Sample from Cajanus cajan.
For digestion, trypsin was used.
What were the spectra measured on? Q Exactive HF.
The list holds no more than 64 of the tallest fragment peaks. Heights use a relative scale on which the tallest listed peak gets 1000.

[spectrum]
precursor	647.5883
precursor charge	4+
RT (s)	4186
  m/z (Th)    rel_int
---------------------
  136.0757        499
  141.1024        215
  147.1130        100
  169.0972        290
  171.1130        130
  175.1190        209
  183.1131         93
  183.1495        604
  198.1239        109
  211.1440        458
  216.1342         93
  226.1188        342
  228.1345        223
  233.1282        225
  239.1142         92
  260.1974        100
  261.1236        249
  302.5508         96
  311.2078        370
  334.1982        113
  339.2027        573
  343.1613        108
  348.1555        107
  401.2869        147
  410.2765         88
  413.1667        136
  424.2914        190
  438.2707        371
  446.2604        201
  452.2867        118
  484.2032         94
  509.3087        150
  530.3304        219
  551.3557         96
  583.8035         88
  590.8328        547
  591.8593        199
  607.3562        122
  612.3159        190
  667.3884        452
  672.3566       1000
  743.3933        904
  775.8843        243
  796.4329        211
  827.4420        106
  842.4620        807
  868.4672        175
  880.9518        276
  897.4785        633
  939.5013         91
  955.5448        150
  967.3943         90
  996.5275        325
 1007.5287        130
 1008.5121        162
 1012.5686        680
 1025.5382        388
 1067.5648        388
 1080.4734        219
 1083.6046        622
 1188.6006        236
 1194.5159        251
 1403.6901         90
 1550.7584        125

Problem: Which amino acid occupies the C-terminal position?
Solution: R (arginine).

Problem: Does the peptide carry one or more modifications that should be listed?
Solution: No modification to report.

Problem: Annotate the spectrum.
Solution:
* 897.4785 = y_7
* 136.0757 = Y immonium
* 667.3884 = y_5
* 1025.5382 = y_8
* 880.9518 = y_14^2
* 775.8843 = y_12^2
* 1188.6006 = y_9
* 530.3304 = y_4
* 796.4329 = y_6
* 175.1190 = y_1
* 612.3159 = int(PYLTH)
* 1008.5121 = y_8-17
* 401.2869 = y_3
* 1007.5287 = y_8-18
* 1550.7584 = y_12
* 334.1982 = y_5^2
* 198.1239 = b_2-18
* 348.1555 = int(SPY)
* 827.4420 = b_7
* 216.1342 = b_2
* 1403.6901 = y_11

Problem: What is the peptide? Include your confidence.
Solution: KSPYLTHPIFNTYQTEHELLR (99%)
Probable co-eluting peptide: LPAGLVAPEGELK [z=2] - y_1 147.1130, b_2 211.1440, y_2 260.1974, b_4 339.2027, y_4 446.2604, b_5 452.2867, b_6 551.3557, y_6 672.3566, y_7 743.3933, y_8 842.4620, y_9 955.5448, y_10 1012.5686, y_11 1083.6046